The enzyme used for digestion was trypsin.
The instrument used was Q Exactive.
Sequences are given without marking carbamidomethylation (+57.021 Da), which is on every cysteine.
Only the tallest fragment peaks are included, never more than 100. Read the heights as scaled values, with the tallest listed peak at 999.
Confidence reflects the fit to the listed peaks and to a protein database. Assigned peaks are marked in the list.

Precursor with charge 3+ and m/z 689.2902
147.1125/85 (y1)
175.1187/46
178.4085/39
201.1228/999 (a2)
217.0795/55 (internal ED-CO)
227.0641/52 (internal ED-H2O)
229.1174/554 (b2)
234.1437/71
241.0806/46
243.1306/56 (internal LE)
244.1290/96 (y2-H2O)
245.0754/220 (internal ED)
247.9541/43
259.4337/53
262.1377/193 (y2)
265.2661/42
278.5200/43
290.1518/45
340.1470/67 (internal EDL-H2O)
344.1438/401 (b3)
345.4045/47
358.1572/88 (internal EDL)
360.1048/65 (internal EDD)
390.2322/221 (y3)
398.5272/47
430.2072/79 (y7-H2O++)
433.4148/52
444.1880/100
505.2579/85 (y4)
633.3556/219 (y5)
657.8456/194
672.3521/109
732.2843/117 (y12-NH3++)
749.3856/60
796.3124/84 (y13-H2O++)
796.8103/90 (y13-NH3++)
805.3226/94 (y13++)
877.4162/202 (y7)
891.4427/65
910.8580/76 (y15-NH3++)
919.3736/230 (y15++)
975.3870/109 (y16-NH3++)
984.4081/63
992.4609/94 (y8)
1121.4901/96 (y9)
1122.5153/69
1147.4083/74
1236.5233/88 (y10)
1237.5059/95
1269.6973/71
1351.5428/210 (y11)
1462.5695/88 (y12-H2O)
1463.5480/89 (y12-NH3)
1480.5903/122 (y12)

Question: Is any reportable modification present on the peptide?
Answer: No, nothing to report.

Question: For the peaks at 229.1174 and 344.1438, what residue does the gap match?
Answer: The step is 115.0264; aspartate (D) has residue mass 115.0269 and matches it.

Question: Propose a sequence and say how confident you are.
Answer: VEDLEEDDEDEDKDKDK (99%)

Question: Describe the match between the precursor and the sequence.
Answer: The expected m/z is 689.2904, making the error -0.4 ppm.